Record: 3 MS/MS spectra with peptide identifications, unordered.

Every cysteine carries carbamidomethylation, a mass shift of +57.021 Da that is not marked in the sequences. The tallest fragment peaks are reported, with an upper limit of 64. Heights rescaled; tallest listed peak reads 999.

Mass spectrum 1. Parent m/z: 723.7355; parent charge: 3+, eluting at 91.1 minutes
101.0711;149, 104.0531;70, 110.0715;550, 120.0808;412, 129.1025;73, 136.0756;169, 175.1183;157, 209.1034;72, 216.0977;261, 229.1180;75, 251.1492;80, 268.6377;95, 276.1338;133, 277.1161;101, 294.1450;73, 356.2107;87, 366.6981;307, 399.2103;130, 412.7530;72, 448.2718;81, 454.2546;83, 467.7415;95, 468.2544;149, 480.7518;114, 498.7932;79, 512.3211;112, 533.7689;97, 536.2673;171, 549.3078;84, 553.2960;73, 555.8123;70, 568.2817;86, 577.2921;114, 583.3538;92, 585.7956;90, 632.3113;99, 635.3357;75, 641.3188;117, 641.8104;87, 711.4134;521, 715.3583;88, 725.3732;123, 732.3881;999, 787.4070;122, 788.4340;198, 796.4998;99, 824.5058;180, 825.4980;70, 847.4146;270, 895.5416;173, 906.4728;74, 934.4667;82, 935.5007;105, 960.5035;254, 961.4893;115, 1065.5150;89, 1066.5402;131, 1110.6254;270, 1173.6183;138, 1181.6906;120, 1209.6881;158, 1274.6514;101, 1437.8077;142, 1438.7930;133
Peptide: RLLEAQIATGGVIDPVHSHR
Match confidence: confident
Theoretical neutral mass: 2168.1814 Da
Stretches of unproven order: R1-E4, S18-H19
Peak annotations:
101.0711;149 imm Q, 104.0531;70 unknown, 110.0715;550 imm H, 120.0808;412 unknown, 129.1025;73 unknown, 136.0756;169 unknown, 175.1183;157 y1+, 209.1034;72 unknown, 216.0977;261 int TGG, 229.1180;75 int ID, 251.1492;80 unknown, 268.6377;95 y4++, 276.1338;133 unknown, 277.1161;101 unknown, 294.1450;73 unknown, 356.2107;87 b6++, 366.6981;307 y6++, 399.2103;130 y3+, 412.7530;72 b7++, 448.2718;81 b8++, 454.2546;83 unknown, 467.7415;95 unknown, 468.2544;149 unknown, 480.7518;114 y8++, 498.7932;79 b9++, 512.3211;112 b4+, 533.7689;97 unknown, 536.2673;171 y4+, 549.3078;84 unknown, 553.2960;73 unknown, 555.8123;70 b11++, 568.2817;86 unknown, 577.2921;114 unknown, 583.3538;92 b5+, 585.7956;90 unknown, 632.3113;99 unknown, 635.3357;75 y5+, 641.3188;117 unknown, 641.8104;87 unknown, 711.4134;521 b6+, 715.3583;88 y6-NH3+, 725.3732;123 unknown, 732.3881;999 y6+, 787.4070;122 unknown, 788.4340;198 unknown, 796.4998;99 a7+, 824.5058;180 b7+, 825.4980;70 unknown, 847.4146;270 y7+, 895.5416;173 b8+, 906.4728;74 unknown, 934.4667;82 unknown, 935.5007;105 unknown, 960.5035;254 y8+, 961.4893;115 unknown, 1065.5150;89 unknown, 1066.5402;131 unknown, 1110.6254;270 b11+, 1173.6183;138 y11+, 1181.6906;120 a12+, 1209.6881;158 b12+, 1274.6514;101 y12+, 1437.8077;142 b14+, 1438.7930;133 unknown

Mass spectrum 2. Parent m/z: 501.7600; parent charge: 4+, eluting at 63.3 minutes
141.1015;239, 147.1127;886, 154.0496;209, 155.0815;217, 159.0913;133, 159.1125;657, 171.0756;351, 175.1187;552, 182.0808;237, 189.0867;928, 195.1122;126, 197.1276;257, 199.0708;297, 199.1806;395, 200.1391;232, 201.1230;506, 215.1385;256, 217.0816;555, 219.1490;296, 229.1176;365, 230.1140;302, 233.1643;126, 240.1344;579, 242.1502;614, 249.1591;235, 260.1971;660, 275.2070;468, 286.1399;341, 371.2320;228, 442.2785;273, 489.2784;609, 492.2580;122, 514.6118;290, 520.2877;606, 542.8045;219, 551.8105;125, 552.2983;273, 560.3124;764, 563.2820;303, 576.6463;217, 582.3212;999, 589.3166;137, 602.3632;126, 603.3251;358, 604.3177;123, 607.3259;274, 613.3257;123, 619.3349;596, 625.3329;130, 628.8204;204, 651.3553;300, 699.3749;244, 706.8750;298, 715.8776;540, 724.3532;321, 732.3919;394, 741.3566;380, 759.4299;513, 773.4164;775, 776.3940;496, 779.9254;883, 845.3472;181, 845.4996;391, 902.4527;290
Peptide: (+43.01)-SESVKEAQEKLEQAEKK
Match confidence: confident
Theoretical neutral mass: 2003.0171 Da
Stretches of unproven order: S3-V4, A7-Q8, E9-L11, E12-E15
Peak annotations:
141.1015;239 unknown, 147.1127;886 y1+, 154.0496;209 unknown, 155.0815;217 unknown, 159.0913;133 unknown, 159.1125;657 unknown, 171.0756;351 unknown, 175.1187;552 unknown, 182.0808;237 unknown, 189.0867;928 unknown, 195.1122;126 unknown, 197.1276;257 unknown, 199.0708;297 unknown, 199.1806;395 unknown, 200.1391;232 unknown, 201.1230;506 unknown, 215.1385;256 unknown, 217.0816;555 unknown, 219.1490;296 unknown, 229.1176;365 unknown, 230.1140;302 unknown, 233.1643;126 unknown, 240.1344;579 unknown, 242.1502;614 unknown, 249.1591;235 unknown, 260.1971;660 unknown, 275.2070;468 y2+, 286.1399;341 unknown, 371.2320;228 int EKL, 442.2785;273 unknown, 489.2784;609 unknown, 492.2580;122 unknown, 514.6118;290 unknown, 520.2877;606 y13+++, 542.8045;219 y9-H2O++, 551.8105;125 y9++, 552.2983;273 unknown, 560.3124;764 unknown, 563.2820;303 unknown, 576.6463;217 unknown, 582.3212;999 y15+++, 589.3166;137 unknown, 602.3632;126 unknown, 603.3251;358 unknown, 604.3177;123 unknown, 607.3259;274 y10-NH3++, 613.3257;123 unknown, 619.3349;596 unknown, 625.3329;130 y16+++, 628.8204;204 unknown, 651.3553;300 y11++, 699.3749;244 unknown, 706.8750;298 y12-H2O++, 715.8776;540 y12++, 724.3532;321 unknown, 732.3919;394 y6+, 741.3566;380 unknown, 759.4299;513 unknown, 773.4164;775 unknown, 776.3940;496 unknown, 779.9254;883 y13++, 845.3472;181 unknown, 845.4996;391 unknown, 902.4527;290 unknown

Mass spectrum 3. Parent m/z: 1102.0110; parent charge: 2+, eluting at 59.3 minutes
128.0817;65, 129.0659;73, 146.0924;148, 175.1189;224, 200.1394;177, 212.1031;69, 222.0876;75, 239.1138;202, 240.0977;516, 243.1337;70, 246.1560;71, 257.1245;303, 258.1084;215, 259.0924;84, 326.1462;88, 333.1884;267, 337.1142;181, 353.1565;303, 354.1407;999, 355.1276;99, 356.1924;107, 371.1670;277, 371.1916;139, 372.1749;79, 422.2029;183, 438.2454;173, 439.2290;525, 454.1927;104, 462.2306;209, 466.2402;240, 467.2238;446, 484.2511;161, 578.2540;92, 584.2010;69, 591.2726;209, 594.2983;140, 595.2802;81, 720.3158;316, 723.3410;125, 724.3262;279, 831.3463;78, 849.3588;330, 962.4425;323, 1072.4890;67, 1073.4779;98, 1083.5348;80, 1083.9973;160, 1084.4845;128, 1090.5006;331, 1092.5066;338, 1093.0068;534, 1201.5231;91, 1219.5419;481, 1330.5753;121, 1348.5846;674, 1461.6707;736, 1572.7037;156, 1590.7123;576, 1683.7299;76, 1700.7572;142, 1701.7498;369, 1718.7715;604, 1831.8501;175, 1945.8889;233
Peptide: QQNIQELEEQLEEEESAR at M+1
Match confidence: fairly confident
Theoretical neutral mass: 2201.0084 Da
Stretches of unproven order: none
Peak annotations:
128.0817;65 unknown, 129.0659;73 unknown, 146.0924;148 unknown, 175.1189;224 y1+, 200.1394;177 unknown, 212.1031;69 unknown, 222.0876;75 unknown, 239.1138;202 b2-H2O+, 240.0977;516 b2-NH3+, 243.1337;70 int EL, 246.1560;71 y2+, 257.1245;303 b2+, 258.1084;215 int QE, 259.0924;84 int EE, 326.1462;88 unknown, 333.1884;267 y3+, 337.1142;181 unknown, 353.1565;303 b3-H2O+, 354.1407;999 b3-NH3+, 355.1276;99 unknown, 356.1924;107 int QNI, 371.1670;277 b3+, 371.1916;139 int IQE, 372.1749;79 int ELE, 422.2029;183 unknown, 438.2454;173 unknown, 439.2290;525 unknown, 454.1927;104 unknown, 462.2306;209 y4+, 466.2402;240 b4-H2O+, 467.2238;446 b4-NH3+, 484.2511;161 b4+, 578.2540;92 unknown, 584.2010;69 unknown, 591.2726;209 y5+, 594.2983;140 b5-H2O+, 595.2802;81 b5-NH3+, 720.3158;316 y6+, 723.3410;125 b6-H2O+, 724.3262;279 b6-NH3+, 831.3463;78 y7-H2O+, 849.3588;330 y7+, 962.4425;323 y8+, 1072.4890;67 y9-H2O+, 1073.4779;98 y9-NH3+, 1083.5348;80 unknown, 1083.9973;160 unknown, 1084.4845;128 unknown, 1090.5006;331 y9+, 1092.5066;338 precursor-H2O++, 1093.0068;534 precursor-NH3++, 1201.5231;91 y10-H2O+, 1219.5419;481 y10+, 1330.5753;121 y11-H2O+, 1348.5846;674 y11+, 1461.6707;736 y12+, 1572.7037;156 y13-H2O+, 1590.7123;576 y13+, 1683.7299;76 unknown, 1700.7572;142 y14-H2O+, 1701.7498;369 y14-NH3+, 1718.7715;604 y14+, 1831.8501;175 y15+, 1945.8889;233 y16+

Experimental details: Species of origin: Homo sapiens. Fragmentation | HCD.